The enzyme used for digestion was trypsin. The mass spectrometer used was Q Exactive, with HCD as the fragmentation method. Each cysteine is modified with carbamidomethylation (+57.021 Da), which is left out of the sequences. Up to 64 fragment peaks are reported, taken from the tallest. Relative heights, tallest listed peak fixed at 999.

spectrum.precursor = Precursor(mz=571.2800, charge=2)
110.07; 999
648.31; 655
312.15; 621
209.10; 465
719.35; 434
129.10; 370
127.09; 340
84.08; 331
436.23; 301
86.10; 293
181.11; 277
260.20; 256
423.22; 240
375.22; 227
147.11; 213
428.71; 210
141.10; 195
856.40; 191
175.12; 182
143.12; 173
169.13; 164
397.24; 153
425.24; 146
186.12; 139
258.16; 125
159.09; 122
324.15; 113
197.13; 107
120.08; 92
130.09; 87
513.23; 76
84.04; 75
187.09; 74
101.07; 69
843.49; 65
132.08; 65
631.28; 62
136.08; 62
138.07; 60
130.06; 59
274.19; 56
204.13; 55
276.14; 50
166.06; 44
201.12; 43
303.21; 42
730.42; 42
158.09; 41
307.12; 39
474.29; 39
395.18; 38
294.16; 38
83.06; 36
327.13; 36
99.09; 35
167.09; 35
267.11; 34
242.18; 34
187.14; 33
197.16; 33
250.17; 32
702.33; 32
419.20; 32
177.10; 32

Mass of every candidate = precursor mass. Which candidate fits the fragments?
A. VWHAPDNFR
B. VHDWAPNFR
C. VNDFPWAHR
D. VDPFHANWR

Answer A: VWHAPDNFR. b and y ions matched to peaks: 7 for A, 2 for B, 1 for C and 2 for D.

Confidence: confident
What each peak is:
ion	m/z
imm. H	110.07
y5+	648.31
y6+	719.35
y3+	436.23
b3+	423.22
y7++	428.71
y7+	856.40
y1+	175.12
a2+	258.16
imm. W	159.09
imm. F	120.08
y8-NH3++	513.23
y5-NH3+	631.28
y1-NH3+	158.09
int WHA	395.18
int PDN	327.13
y3-NH3+	419.20